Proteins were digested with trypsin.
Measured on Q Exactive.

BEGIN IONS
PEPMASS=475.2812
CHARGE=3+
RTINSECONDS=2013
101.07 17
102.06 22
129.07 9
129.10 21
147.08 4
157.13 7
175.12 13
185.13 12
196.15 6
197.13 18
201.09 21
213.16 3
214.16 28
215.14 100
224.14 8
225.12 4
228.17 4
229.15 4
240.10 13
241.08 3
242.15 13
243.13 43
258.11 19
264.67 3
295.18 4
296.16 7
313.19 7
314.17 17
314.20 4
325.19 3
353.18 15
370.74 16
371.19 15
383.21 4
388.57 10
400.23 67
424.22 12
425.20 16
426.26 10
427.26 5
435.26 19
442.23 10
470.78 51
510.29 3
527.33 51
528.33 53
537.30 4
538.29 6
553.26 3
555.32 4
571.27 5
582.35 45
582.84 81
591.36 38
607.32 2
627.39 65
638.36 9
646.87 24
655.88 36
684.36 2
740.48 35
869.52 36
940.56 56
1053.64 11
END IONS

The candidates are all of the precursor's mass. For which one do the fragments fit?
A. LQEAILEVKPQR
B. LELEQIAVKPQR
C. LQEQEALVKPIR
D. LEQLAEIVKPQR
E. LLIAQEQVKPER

Candidate D: LEQLAEIVKPQR. Looking at matched b and y ions, we get 15 for A, 9 for B, 6 for C, 20 for D and 2 for E.

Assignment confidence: very strong
Ion assignments:
  101.07 immonium Q
  102.06 immonium E
  157.13 internal-LA-CO
  175.12 y1
  185.13 internal-LA
  201.09 internal-AE
  213.16 internal-IV
  214.16 internal-QL-CO
  215.14 a2
  225.12 b2-H2O
  228.17 internal-VK
  240.10 internal-EQ-H2O
  242.15 internal-QL
  243.13 b2
  258.11 internal-EQ
  264.67 y4++
  296.16 internal-LAE-H2O
  313.19 internal-QLA
  314.17 internal-LAE
  314.20 y5++
  353.18 b3-H2O
  370.74 y6++
  371.19 b3
  383.21 y3-NH3
  400.23 y3
  426.26 y7-H2O++
  427.26 internal-LAEI
  435.26 y7++
  442.23 internal-EQLA
  470.78 y8++
  527.33 y9++
  528.33 y4
  537.30 b5-H2O
  538.29 b5-NH3
  555.32 b5
  582.35 y10-H2O++
  582.84 y10-NH3++
  591.36 y10++
  627.39 y5
  646.87 y11-H2O++
  655.88 y11++
  684.36 b6
  740.48 y6
  869.52 y7
  940.56 y8
  1053.64 y9